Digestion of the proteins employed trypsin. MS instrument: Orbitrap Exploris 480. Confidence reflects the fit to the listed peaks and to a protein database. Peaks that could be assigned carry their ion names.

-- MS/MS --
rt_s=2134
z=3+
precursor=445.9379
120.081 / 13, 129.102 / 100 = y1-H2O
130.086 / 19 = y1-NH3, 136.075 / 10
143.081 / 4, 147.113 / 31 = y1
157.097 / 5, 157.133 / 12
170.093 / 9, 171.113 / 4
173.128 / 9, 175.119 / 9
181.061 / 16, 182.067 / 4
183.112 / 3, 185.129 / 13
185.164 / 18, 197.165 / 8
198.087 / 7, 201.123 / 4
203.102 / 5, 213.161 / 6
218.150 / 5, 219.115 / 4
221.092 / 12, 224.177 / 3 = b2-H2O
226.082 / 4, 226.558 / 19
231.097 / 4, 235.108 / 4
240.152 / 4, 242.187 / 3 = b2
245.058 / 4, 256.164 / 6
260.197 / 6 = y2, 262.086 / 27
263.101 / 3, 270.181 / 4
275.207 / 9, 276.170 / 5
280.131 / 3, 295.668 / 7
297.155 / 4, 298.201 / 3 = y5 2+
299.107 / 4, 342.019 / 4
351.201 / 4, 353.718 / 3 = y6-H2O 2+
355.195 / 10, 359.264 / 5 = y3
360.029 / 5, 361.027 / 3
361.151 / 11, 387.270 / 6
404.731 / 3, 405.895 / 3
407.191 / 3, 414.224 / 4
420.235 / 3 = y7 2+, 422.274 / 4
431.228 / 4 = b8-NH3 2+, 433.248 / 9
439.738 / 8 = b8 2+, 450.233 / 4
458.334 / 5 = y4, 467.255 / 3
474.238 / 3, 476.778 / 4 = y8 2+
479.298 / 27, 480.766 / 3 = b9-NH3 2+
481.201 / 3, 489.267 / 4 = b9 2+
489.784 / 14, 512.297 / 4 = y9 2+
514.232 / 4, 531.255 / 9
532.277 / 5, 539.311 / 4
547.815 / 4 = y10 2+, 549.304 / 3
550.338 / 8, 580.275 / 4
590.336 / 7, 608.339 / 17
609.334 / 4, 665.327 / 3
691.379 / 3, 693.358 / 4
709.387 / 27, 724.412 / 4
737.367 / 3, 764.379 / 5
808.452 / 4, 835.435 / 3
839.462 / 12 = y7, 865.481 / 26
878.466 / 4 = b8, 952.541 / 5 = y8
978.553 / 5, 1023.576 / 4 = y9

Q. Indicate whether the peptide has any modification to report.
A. No, nothing to report.

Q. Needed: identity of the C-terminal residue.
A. Lysine (K)

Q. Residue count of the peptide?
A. Residue count: 12.

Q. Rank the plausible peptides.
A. KLAAIDEHVVIK
Confidence: 99%
Further peaks fit a co-eluting peptide: NM(ox)VIGVTEGFKK/3 at m/z 446.91, with b2 262.086, y2 275.207, b3 361.151, y3 422.274, b4 474.238, y4 479.298, y5 608.339, y6 709.387, y7 808.452, y8 865.481